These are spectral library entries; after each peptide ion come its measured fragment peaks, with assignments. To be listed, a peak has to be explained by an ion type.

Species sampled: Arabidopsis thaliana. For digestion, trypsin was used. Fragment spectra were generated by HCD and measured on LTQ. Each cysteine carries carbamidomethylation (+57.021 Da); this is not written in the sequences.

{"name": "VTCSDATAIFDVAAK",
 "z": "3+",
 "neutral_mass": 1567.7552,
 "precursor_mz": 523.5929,
 "peak_list": [[120.081,100,"immonium F"],[129.102,26,"y1-18"],[130.086,15,"y1-17"],[133.043,10,"immonium C(cam)"],[147.112,28,"y1"],[173.128,28,"a2"],[201.123,24,"b2"],[218.150,19,"y2"],[242.150,10,"int VAA"],[289.187,19,"y3"],[388.254,20,"y4"],[503.281,19,"y5"],[650.350,61,"y6"],[717.282,9,"b7-18"],[763.430,20,"y7"]]}
Match confidence: high, 99%

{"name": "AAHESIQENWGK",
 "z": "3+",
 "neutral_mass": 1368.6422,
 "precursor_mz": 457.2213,
 "peak_list": [[101.071,54,"immonium Q"],[102.055,33,"immonium E"],[110.071,62,"immonium H"],[129.102,100,"y1-18"],[130.086,44,"y1-17"],[147.113,95,"y1"],[159.091,55,"immonium W"],[204.134,44,"y2"],[280.139,17,"b3"],[390.212,31,"y3"],[409.183,26,"b4"],[478.204,34,"b5-18"],[496.215,54,"b5"],[504.257,26,"y4"],[591.289,23,"b6-18"],[615.289,19,"y5-18"],[633.299,35,"y5"],[744.336,28,"y6-17"]]}
Match confidence: high, 99%

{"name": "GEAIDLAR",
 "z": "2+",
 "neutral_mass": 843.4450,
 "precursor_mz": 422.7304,
 "peak_list": [[102.055,27,"immonium E"],[159.076,71,"a2"],[175.119,68,"y1"],[187.071,100,"b2"],[258.107,24,"b3"],[359.239,38,"y3"],[474.267,62,"y4"],[587.355,34,"y5"],[658.391,61,"y6"]]}
Match confidence: high, 98%

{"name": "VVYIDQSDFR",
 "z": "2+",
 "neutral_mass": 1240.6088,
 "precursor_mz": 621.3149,
 "peak_list": [[101.071,16,"immonium Q"],[120.081,31,"immonium F"],[136.075,74,"immonium Y"],[171.149,83,"a2"],[175.119,100,"y1"],[199.144,53,"b2"],[322.188,33,"y2"],[362.209,14,"b3"],[506.238,35,"y4-18"],[652.300,19,"y5"],[767.330,52,"y6"],[880.414,29,"y7"],[1043.476,53,"y8"]]}
Match confidence: high, 99%

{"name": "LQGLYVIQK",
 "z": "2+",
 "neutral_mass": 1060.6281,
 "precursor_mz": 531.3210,
 "peak_list": [[101.071,9,"immonium Q"],[129.102,9,"y1-18"],[130.086,5,"y1-17"],[136.075,100,"immonium Y"],[147.113,9,"y1"],[225.123,6,"b2-17"],[242.149,10,"b2"],[275.171,4,"y2"],[334.175,5,"int GLY"],[388.255,6,"y3"],[433.244,5,"int GLYV"],[820.497,7,"y7"]]}
Match confidence: high, 98%

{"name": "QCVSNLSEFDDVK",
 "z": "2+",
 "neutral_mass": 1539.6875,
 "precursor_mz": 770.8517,
 "peak_list": [[101.071,31,"a1"],[120.081,35,"immonium F"],[129.102,55,"y1-18"],[130.086,32,"y1-17"],[147.113,73,"y1"],[173.128,25,"int LS-28"],[187.107,16,"int VS"],[201.123,31,"int LS"],[202.081,13,"int SN"],[228.134,21,"int NL"],[246.181,69,"y2"],[271.085,26,"b2-18"],[272.069,100,"b2-17"],[289.096,59,"b2"],[361.205,26,"y3"],[370.153,14,"b3-18"],[371.138,60,"b3-17"],[378.128,12,"int FDD"],[388.164,17,"b3"],[458.167,14,"b4-17"],[476.234,23,"y4"],[623.302,30,"y5"],[685.298,30,"b6-17"],[752.341,21,"y6"],[761.845,80,"precursor-18^2+"],[839.377,71,"y7"],[952.456,30,"y8"],[1066.507,22,"y9"],[1153.535,51,"y10"],[1252.601,32,"y11"],[1277.515,21,"b11-18"]]}
Match confidence: high, 99%